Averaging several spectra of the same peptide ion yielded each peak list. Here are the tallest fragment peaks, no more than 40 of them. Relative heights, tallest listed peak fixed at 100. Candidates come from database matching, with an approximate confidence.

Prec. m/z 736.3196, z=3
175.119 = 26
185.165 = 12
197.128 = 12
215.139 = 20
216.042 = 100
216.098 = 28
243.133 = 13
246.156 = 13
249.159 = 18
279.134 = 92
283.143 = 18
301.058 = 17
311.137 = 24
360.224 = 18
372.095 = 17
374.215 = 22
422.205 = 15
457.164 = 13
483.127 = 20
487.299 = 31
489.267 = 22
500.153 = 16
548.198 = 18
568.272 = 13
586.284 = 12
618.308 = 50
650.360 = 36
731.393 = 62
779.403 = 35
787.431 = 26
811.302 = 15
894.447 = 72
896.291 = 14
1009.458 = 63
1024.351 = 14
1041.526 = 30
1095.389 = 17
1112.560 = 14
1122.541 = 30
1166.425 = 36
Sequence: Y[+79.9663]GENSHQQAAFYIEENVK (confidence 99%)
PTMs: phosphorylation on Y1 | Chemical formula: C94H136N25O35P | Calculated monoisotopic mass: 2205.9368 Da | Intensity explained: 43% | Bonds covered: 9 of 17 | Protein's organism: Escherichia coli
Fragment assignments:
internal IE-CO 215.139
a1 216.042
internal IE 243.133
internal FY-CO 283.143
b2 301.058
internal FY 311.137
y3 360.224
y4 489.267
b9^2 548.198
y5 618.308
y6 731.393
b7 896.291
b8 1024.351
y8 1041.526
b9 1095.389
y9 1112.560
b10 1166.425

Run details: This one is from Escherichia coli. Frag. method: HCD.